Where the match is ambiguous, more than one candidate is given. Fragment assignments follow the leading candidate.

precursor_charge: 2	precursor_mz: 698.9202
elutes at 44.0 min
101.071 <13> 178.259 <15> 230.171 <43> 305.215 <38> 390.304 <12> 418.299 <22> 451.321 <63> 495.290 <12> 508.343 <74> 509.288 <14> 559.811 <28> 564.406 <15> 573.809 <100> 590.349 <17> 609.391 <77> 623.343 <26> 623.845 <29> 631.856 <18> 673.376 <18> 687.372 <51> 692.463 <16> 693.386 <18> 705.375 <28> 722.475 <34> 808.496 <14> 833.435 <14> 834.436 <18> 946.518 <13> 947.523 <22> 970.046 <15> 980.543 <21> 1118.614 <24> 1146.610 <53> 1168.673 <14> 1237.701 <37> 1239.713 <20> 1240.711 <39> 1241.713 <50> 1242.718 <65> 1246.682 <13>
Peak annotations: 451.321 (y1 +K(tmtpro)); 564.406 (y2 +L); 692.463 (y3 +Q); 418.299 (b1 +(tmtpro)-L); 590.349 (b3 +GD); 705.375 (b4 +D); 833.435 (b5 +Q); 946.518 (b6 +L); 687.372 (b4-H2O); 390.304 (a1); 101.071 (Q immonium); 305.215 (whole tag)
Leading candidate: (tmtpro)-LGDDQLK(tmtpro)
Posterior probability: 0.95
Molecular formula: C49[13C]14H107N11[15N]4O19; Monoisotopic mass: 1395.8219 Da; Precursor error: +2.8 ppm; Matched intensity: 25%; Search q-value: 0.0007; Order not shown by the fragments: G2-D3

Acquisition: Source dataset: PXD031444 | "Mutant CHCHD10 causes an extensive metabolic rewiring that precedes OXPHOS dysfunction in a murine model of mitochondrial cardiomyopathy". The specimen is from Mus musculus. Conditions of this sample: material: heart. For digestion, trypsin was used. Fragmentation by HCD; spectra measured on Orbitrap Fusion Lumos.